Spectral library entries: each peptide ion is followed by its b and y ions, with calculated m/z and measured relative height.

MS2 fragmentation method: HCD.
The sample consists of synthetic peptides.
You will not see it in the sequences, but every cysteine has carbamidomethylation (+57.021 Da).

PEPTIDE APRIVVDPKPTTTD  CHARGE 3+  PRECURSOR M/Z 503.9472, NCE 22
m_z=134.045 i=100 ion=y1; m_z=169.097 i=1 ion=b2
m_z=235.092 i=62 ion=y2; m_z=269.179 i=7 ion=b5^2+
m_z=318.713 i=12 ion=b6^2+; m_z=325.198 i=3 ion=b3
m_z=336.140 i=3 ion=y3; m_z=376.227 i=62 ion=b7^2+
m_z=380.198 i=43 ion=y7^2+; m_z=424.753 i=2 ion=b8^2+
m_z=437.711 i=8 ion=y8^2+; m_z=487.245 i=2 ion=y9^2+
m_z=488.801 i=3 ion=b9^2+; m_z=534.241 i=10 ion=y5
m_z=537.351 i=37 ion=b5; m_z=587.851 i=10 ion=b11^2+
m_z=636.419 i=31 ion=b6; m_z=638.375 i=70 ion=b12^2+
m_z=662.336 i=2 ion=y6; m_z=688.898 i=83 ion=b13^2+
m_z=719.899 i=1 ion=y13^2+; m_z=751.446 i=73 ion=b7
m_z=759.388 i=36 ion=y7; m_z=848.499 i=2 ion=b8
m_z=874.415 i=8 ion=y8; m_z=973.484 i=1 ion=y9
m_z=976.594 i=2 ion=b9

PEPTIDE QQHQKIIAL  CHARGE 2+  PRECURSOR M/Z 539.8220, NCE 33
m_z=132.102 i=57 ion=y1; m_z=203.139 i=100 ion=y2
m_z=257.124 i=17 ion=b2; m_z=316.223 i=12 ion=y3
m_z=325.672 i=16 ion=b5^2+; m_z=382.214 i=24 ion=b6^2+
m_z=394.183 i=25 ion=b3; m_z=411.763 i=17 ion=y7^2+
m_z=474.275 i=12 ion=b8^2+; m_z=522.242 i=30 ion=b4
m_z=557.402 i=14 ion=y5; m_z=650.337 i=24 ion=b5
m_z=763.421 i=30 ion=b6; m_z=822.520 i=26 ion=y7
m_z=876.505 i=18 ion=b7

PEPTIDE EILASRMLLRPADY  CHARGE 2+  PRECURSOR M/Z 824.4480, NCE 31
m_z=182.081 i=2 ion=y1; m_z=243.134 i=17 ion=b2
m_z=297.108 i=2 ion=y2; m_z=356.218 i=5 ion=b3
m_z=368.145 i=1 ion=y3; m_z=427.255 i=1 ion=b4
m_z=465.198 i=12 ion=y4; m_z=567.808 i=1 ion=y9^2+
m_z=592.353 i=22 ion=b10^2+; m_z=611.324 i=1 ion=y10^2+
m_z=621.299 i=4 ion=y5; m_z=640.879 i=1 ion=b11^2+
m_z=646.843 i=2 ion=y11^2+; m_z=670.388 i=2 ion=b6
m_z=676.398 i=3 ion=b12^2+; m_z=703.385 i=2 ion=y12^2+
m_z=733.911 i=100 ion=b13^2+; m_z=759.927 i=14 ion=y13^2+
m_z=801.429 i=1 ion=b7; m_z=847.467 i=3 ion=y7
m_z=914.513 i=2 ion=b8; m_z=978.508 i=4 ion=y8
m_z=1027.597 i=3 ion=b9; m_z=1183.698 i=1 ion=b10

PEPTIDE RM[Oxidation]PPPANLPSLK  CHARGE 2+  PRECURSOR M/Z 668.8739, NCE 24
m_z=147.113 i=27 ion=y1; m_z=260.197 i=14 ion=y2
m_z=304.144 i=25 ion=b2; m_z=390.695 i=9 ion=b7^2+
m_z=444.282 i=97 ion=y4; m_z=447.237 i=31 ion=b8^2+
m_z=495.763 i=8 ion=b9^2+; m_z=539.279 i=8 ion=b10^2+
m_z=557.366 i=9 ion=y5; m_z=671.409 i=5 ion=y6
m_z=780.382 i=35 ion=b7; m_z=893.466 i=100 ion=b8
m_z=1033.604 i=32 ion=y10; m_z=1077.551 i=11 ion=b10
m_z=1180.639 i=16 ion=y11; m_z=1190.635 i=24 ion=b11

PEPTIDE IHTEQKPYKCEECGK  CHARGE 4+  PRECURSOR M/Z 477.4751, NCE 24
m_z=147.113 i=3 ion=y1; m_z=204.134 i=2 ion=y2
m_z=251.150 i=32 ion=b2; m_z=352.198 i=3 ion=b3
m_z=364.165 i=4 ion=y3; m_z=369.201 i=3 ion=b6^2+
m_z=390.835 i=20 ion=y9^3+; m_z=391.644 i=4 ion=y6^2+
m_z=429.217 i=2 ion=b10^3+; m_z=433.534 i=3 ion=y10^3+
m_z=455.691 i=3 ion=y7^2+; m_z=472.231 i=12 ion=b11^3+
m_z=476.220 i=16 ion=y11^3+; m_z=481.241 i=13 ion=b4
m_z=493.208 i=5 ion=y4; m_z=499.259 i=2 ion=b8^2+
m_z=515.245 i=2 ion=b12^3+; m_z=519.234 i=1 ion=y12^3+
m_z=537.223 i=5 ion=y8^2+; m_z=552.917 i=90 ion=y13^3+
m_z=563.306 i=4 ion=b9^2+; m_z=568.589 i=2 ion=b13^3+
m_z=585.750 i=100 ion=y9^2+; m_z=587.596 i=4 ion=b14^3+
m_z=598.603 i=59 ion=y14^3+; m_z=609.299 i=15 ion=b5
m_z=622.250 i=3 ion=y5; m_z=643.322 i=2 ion=b10^2+
m_z=649.797 i=5 ion=y10^2+; m_z=713.826 i=4 ion=y11^2+
m_z=737.394 i=3 ion=b6; m_z=778.348 i=2 ion=y12^2+
m_z=782.281 i=4 ion=y6; m_z=828.871 i=2 ion=y13^2+
m_z=910.376 i=2 ion=y7

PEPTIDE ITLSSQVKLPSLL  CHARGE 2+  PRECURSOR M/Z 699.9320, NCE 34
m_z=132.102 i=21 ion=y1; m_z=215.139 i=100 ion=b2
m_z=245.186 i=37 ion=y2; m_z=328.223 i=6 ion=b3
m_z=332.218 i=5 ion=y3; m_z=415.255 i=14 ion=b4
m_z=429.271 i=90 ion=y4; m_z=485.800 i=1 ion=b9^2+
m_z=492.808 i=1 ion=y9^2+; m_z=502.287 i=2 ion=b5
m_z=534.327 i=1 ion=b10^2+; m_z=542.355 i=22 ion=y5
m_z=577.843 i=3 ion=b11^2+; m_z=630.346 i=8 ion=b6
m_z=634.385 i=2 ion=b12^2+; m_z=643.390 i=65 ion=y12^2+
m_z=670.450 i=43 ion=y6; m_z=729.414 i=12 ion=b7
m_z=769.518 i=21 ion=y7; m_z=857.509 i=17 ion=b8
m_z=897.577 i=6 ion=y8; m_z=970.593 i=29 ion=b9
m_z=984.609 i=16 ion=y9; m_z=1071.641 i=26 ion=y10
m_z=1154.678 i=12 ion=b11; m_z=1184.725 i=9 ion=y11
m_z=1267.762 i=2 ion=b12; m_z=1285.773 i=4 ion=y12

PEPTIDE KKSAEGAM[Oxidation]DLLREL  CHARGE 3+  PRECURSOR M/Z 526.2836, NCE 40
m_z=129.102 i=50 ion=b2^2+; m_z=132.102 i=15 ion=y1
m_z=257.197 i=7 ion=b2; m_z=336.687 i=7 ion=b7^2+
m_z=415.266 i=4 ion=b4; m_z=417.246 i=42 ion=y3
m_z=467.719 i=5 ion=b9^2+; m_z=530.330 i=100 ion=y4
m_z=544.309 i=8 ion=b5; m_z=601.330 i=7 ion=b6
m_z=643.414 i=52 ion=y5; m_z=672.367 i=27 ion=b7
m_z=758.441 i=72 ion=y6; m_z=905.476 i=7 ion=y7
m_z=934.430 i=6 ion=b9

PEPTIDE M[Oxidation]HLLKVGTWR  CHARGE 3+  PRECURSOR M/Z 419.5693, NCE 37
m_z=175.119 i=33 ion=y1; m_z=231.627 i=1 ion=y3^2+
m_z=285.102 i=33 ion=b2; m_z=361.198 i=12 ion=y2
m_z=369.720 i=1 ion=b6^2+; m_z=373.719 i=4 ion=y6^2+
m_z=398.186 i=33 ion=b3; m_z=462.246 i=12 ion=y3
m_z=486.803 i=1 ion=y8^2+; m_z=511.270 i=6 ion=b4
m_z=519.267 i=100 ion=y4; m_z=555.333 i=1 ion=y9^2+
m_z=618.336 i=41 ion=y5; m_z=746.431 i=11 ion=y6
m_z=859.515 i=6 ion=y7; m_z=972.599 i=1 ion=y8